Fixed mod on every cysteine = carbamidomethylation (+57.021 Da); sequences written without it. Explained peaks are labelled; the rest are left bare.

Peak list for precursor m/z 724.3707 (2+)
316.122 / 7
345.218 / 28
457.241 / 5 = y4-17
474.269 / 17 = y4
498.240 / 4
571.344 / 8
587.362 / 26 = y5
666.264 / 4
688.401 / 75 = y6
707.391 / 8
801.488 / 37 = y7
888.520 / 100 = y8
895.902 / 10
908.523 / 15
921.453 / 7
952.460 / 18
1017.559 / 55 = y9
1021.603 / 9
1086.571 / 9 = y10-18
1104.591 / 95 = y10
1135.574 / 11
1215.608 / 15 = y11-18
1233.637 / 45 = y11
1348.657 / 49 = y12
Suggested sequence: VDESESLTLEGIR
Confidence: 0.99
Modified residues: none
Molecular formula: C60H102N16O25
Calculated monoisotopic mass: 1446.7202 Da
Matched intensity: 80%
Backbone bonds with an ion: 9 of 12

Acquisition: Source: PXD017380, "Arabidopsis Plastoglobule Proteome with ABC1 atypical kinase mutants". The biological source of the sample is Arabidopsis thaliana. Sample conditions: strain: Col-0; time: 2.5 weeks growth; medium: soil, 16 hour photoperiod. The digest was prepared with trypsin. Instrument | Q Exactive.